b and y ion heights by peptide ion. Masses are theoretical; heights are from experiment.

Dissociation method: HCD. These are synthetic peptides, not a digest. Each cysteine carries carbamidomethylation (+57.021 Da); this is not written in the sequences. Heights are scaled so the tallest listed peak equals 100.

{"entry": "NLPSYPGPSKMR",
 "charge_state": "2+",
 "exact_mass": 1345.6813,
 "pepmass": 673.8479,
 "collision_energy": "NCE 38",
 "ms2": {"175.119": [30, "y1"], "228.134": [11, "b2"], "306.159": [2, "y2"], "325.187": [7, "b3"], "338.184": [6, "y6++"], "386.710": [17, "y7++"], "468.242": [11, "y8++"], "560.284": [11, "y10++"], "618.339": [6, "y5"], "675.361": [15, "y6"], "772.413": [100, "y7"], "935.477": [12, "y8"], "1022.509": [17, "y9"], "1119.562": [51, "y10"]}}

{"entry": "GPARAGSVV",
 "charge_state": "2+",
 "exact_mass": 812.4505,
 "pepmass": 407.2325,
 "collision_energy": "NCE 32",
 "ms2": {"118.086": [52, "y1"], "155.081": [8, "b2"], "217.155": [16, "y2"], "226.119": [5, "b3"], "299.159": [5, "b7++"], "348.693": [1, "b8++"], "378.722": [2, "y8++"], "382.220": [12, "b4"], "453.257": [5, "b5"], "510.278": [14, "b6"], "588.346": [6, "y6"], "597.310": [100, "b7"], "659.383": [29, "y7"], "696.379": [61, "b8"]}}

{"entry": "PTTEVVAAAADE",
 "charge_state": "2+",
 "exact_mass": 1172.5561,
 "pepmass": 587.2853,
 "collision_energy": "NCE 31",
 "ms2": {"148.060": [85, "y1"], "199.108": [4, "b2"], "263.087": [100, "y2"], "300.155": [4, "b3"], "334.124": [17, "y3"], "405.162": [12, "y4"], "429.198": [28, "b4"], "476.199": [7, "y5"], "528.266": [46, "b5"], "547.236": [6, "y6"], "627.335": [31, "b6"], "698.372": [38, "b7"], "769.409": [38, "b8"], "840.446": [19, "b9"], "911.483": [4, "b10"], "975.463": [7, "y10"]}}